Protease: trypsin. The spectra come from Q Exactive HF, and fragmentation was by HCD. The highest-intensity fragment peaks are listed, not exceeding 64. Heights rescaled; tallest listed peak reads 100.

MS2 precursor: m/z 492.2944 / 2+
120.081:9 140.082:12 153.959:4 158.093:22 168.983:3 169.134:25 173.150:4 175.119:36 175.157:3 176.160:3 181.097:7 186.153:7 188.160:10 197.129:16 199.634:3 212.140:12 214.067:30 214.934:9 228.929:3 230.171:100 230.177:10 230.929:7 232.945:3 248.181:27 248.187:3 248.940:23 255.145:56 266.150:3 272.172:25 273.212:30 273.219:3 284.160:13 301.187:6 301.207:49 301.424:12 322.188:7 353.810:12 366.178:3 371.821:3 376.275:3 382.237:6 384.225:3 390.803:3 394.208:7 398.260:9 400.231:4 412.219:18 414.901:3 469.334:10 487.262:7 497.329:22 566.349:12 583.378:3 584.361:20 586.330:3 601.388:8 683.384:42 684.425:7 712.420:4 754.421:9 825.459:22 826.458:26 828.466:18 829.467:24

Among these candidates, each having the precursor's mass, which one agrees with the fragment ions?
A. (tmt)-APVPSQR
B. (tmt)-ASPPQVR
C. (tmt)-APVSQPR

Pick C, (tmt)-APVSQPR. Matched b and y ions by option: 7 for A, 3 for B and 11 for C.

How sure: very high
Ion assignments: y_1-NH3 = 158.093; y_1 = 175.119; whole tag = 230.171; y_2-NH3 = 255.145; int PVS-H2O = 266.150; y_2 = 272.172; a_1 = 273.212; int PVS = 284.160; b_1 = 301.207; b_2 = 398.260; y_3 = 400.231; int PVSQ = 412.219; a_3 = 469.334; y_4 = 487.262; b_3 = 497.329; b_4-H2O = 566.349; b_4 = 584.361; y_5 = 586.330; y_6 = 683.384; a_5 = 684.425; b_5 = 712.420